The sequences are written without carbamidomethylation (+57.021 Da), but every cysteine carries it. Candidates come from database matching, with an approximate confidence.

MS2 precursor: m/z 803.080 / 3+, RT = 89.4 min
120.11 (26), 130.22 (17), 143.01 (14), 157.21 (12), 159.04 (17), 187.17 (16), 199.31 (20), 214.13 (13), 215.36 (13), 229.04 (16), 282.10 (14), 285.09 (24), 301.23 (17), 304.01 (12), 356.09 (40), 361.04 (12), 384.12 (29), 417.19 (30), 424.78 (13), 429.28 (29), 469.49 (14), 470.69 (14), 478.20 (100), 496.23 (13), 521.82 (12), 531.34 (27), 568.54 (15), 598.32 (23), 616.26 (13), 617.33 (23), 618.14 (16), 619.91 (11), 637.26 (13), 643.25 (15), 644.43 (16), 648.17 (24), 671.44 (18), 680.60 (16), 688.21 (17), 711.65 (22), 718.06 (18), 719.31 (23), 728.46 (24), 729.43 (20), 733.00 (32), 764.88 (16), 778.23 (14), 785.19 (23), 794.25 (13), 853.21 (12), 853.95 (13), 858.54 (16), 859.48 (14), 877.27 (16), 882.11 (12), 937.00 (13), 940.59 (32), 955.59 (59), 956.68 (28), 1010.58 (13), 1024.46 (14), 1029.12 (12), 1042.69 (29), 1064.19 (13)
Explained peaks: {"immonium F": 120.11, "y1-H2O": 157.21, "b3": 285.09, "y2": 304.01, "b4": 384.12, "y3": 417.19, "y8++": 478.20, "b5": 531.34, "y5-H2O": 598.32, "y5": 616.26, "y7": 858.54, "y8": 955.59, "y8 isotope": 956.68, "y9": 1042.69}
Possible identities: {"VANVFFNLTGSNTSPELQAIER": 0.90}
Elemental formula: C106H167N29O35

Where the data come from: Sample organism: Methylorubrum extorquens PA1. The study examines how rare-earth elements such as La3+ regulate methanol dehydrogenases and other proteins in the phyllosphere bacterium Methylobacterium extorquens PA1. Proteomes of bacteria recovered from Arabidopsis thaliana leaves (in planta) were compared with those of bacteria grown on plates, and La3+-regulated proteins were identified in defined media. Recorded for this sample: strain: PA1; material: bacterial cells. Enzyme: trypsin. Acquisition details: instrument Orbitrap Fusion, fragmentation HCD. Fragments were measured at unit resolution, so match them within 0.5 m/z.